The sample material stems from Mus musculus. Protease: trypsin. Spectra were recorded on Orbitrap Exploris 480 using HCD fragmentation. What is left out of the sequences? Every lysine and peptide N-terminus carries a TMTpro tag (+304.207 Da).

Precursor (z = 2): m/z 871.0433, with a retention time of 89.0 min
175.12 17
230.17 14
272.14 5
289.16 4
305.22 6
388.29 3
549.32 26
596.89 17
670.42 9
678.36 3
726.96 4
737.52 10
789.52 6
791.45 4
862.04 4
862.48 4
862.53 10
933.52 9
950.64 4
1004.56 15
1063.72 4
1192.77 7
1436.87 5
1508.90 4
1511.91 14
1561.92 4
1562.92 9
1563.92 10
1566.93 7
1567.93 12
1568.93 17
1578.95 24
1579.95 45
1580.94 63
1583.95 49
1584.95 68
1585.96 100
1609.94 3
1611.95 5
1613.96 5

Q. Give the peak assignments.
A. 175.12 y1+ | 272.14 y2-NH3+ | 289.16 y2+ | 305.22 cleaved tag | 549.32 y4+ | 596.89 b6++ | 670.42 b7++ | 678.36 y5+ | 726.96 b8++ | 737.52 b1+ | 791.45 y6+ | 862.04 p-H2O++ | 862.48 y7+ | 862.53 p-NH3++ | 933.52 y8+ | 950.64 b4+ | 1004.56 y9+ | 1063.72 b5+ | 1192.77 b6+

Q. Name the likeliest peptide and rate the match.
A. KAAALEFLNR, 99%

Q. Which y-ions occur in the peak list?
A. y1, y2, y4, y5, y6, y7, y8 and y9.